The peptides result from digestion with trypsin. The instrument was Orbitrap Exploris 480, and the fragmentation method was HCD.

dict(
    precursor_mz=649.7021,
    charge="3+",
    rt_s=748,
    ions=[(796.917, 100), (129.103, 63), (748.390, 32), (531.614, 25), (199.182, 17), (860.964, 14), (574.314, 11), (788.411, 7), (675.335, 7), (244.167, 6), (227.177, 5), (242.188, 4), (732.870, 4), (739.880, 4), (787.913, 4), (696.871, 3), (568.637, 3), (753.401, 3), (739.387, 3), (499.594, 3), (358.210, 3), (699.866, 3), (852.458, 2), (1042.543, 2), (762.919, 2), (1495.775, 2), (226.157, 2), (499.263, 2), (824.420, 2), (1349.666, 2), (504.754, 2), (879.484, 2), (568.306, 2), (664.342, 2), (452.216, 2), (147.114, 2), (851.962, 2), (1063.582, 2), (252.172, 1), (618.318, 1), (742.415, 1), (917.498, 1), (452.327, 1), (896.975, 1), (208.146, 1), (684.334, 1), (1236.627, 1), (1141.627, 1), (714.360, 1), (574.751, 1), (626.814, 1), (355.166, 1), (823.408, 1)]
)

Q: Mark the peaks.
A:
y1	147.114
y2	244.167
y3	358.210
y6	742.415
y7	879.484
y8	1042.543
y9	1141.627
y11²⁺	664.342
y12²⁺	699.866
y13	1495.775
y13²⁺	748.390
y14²⁺	796.917
y14³⁺	531.614
y15²⁺	860.964
y15³⁺	574.314
y16²⁺	917.498
b2	227.177
b4	452.327
b15²⁺	852.458
y1-H2O	129.103
y2-H2O	226.157
y5-H2O	568.306
y13-H2O²⁺	739.387
y13-NH3²⁺	739.880
y14-H2O²⁺	787.913
y14-NH3²⁺	788.411
y15-H2O²⁺	851.962
a2	199.182
int(IK)	242.188
int(PAGE)	355.166
int(PPAGE)	452.216
int(RVEN)	499.263

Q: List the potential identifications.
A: IIKPPAGEVYHRVENPK [very high]